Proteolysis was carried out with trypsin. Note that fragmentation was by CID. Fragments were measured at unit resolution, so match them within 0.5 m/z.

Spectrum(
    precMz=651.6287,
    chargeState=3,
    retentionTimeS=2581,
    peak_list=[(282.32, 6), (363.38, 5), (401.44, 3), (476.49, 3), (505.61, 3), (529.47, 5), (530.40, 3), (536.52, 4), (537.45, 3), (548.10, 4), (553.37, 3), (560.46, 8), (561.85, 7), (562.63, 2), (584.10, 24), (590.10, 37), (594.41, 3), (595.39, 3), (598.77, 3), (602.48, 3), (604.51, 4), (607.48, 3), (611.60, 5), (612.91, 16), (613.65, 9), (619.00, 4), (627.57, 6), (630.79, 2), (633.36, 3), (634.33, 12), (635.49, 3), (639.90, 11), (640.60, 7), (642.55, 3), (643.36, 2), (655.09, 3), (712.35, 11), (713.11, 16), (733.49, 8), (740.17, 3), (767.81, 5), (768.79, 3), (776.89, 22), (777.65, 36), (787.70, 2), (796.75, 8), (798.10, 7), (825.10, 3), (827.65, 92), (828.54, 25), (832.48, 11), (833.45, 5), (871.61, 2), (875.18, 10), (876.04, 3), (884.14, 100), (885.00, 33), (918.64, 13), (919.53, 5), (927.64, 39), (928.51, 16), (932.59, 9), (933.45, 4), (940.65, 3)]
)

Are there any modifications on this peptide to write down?
Yes, namely carbamidomethylation on C14.

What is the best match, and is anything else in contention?
VSLTEDPEFEMDPC[Carbamidomethyl]KR, 99%

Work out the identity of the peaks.
  712.35 y_11 2+
  776.89 y_12 2+
  827.65 y_13 2+
  884.14 y_14 2+
  927.64 y_15 2+
  639.90 b_11 2+
  918.64 y_15-H2O 2+

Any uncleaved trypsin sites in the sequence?
Yes: after K15 (1 in all).

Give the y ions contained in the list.
y11, y12, y13, y14 and y15.

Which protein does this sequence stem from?
4-hydroxy-3-methylbut-2-en-1-yl diphosphate synthase (ferredoxin), chloroplastic (HDS, Q4VKB7), residues 278 to 293 (shared; other genes: 1).

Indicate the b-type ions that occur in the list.
b11.